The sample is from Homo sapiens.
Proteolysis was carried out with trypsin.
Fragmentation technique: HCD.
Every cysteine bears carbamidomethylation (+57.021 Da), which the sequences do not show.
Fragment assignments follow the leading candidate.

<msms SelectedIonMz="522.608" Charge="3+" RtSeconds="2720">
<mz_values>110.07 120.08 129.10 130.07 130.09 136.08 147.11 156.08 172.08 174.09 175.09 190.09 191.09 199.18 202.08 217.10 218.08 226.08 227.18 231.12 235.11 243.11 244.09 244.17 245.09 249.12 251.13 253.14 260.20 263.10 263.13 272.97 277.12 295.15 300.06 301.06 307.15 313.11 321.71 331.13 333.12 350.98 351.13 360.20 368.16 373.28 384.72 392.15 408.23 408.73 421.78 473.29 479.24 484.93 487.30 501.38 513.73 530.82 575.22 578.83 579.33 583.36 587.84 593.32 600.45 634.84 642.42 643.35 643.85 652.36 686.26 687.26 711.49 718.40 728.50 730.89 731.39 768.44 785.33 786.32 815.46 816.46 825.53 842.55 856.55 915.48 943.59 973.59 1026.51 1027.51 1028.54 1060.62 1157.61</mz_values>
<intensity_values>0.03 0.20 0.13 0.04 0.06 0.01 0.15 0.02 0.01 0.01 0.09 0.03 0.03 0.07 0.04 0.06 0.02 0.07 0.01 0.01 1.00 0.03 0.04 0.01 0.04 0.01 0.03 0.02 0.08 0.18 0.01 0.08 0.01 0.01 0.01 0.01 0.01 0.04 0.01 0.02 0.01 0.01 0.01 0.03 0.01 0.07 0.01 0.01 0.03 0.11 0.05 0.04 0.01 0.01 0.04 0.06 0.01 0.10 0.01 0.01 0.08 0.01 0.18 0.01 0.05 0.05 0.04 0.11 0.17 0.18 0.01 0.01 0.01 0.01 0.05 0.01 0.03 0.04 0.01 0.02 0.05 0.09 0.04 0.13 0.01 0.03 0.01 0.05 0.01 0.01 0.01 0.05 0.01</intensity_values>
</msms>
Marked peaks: immonium F = 120.08 | y1-H2O = 129.10 | y1-NH3 = 130.09 | y1 = 147.11 | internal NS-CO = 174.09 | internal LL-CO = 199.18 | internal NS = 202.08 | internal EN-H2O = 226.08 | internal LL = 227.18 | a2 = 235.11 | internal NQ = 243.11 | internal EN = 244.09 | b2-H2O = 245.09 | internal FE-CO = 249.12 | y2 = 260.20 | b2 = 263.10 | internal FE = 277.12 | internal ENS-H2O = 313.11 | internal ENS = 331.13 | internal NSM = 333.12 | y3 = 373.28 | b3 = 392.15 | y7++ = 421.78 | y8++ = 487.30 | y4 = 501.38 | y9++ = 530.82 | y10-H2O++ = 578.83 | y10-NH3++ = 579.33 | y10++ = 587.84 | y5 = 600.45 | y11-NH3++ = 643.85 | y11++ = 652.36 | y6 = 728.50 | y7-NH3 = 825.53 | y7 = 842.55 | y8 = 973.59 | y9 = 1060.62
Peptide call: DFENSMNQVKLLK (99%)
Chemical formula: C68H112N18O22S
Intensity explained: 70%
Bonds covered: 11 of 12
Source protein: Enoyl-CoA delta isomerase 2 (ECI2, O75521)
Protein positions: 42-54
Organism: Homo sapiens
Precursor neutral mass: 1564.802 Da
Residues whose order the peaks leave open: D1-F2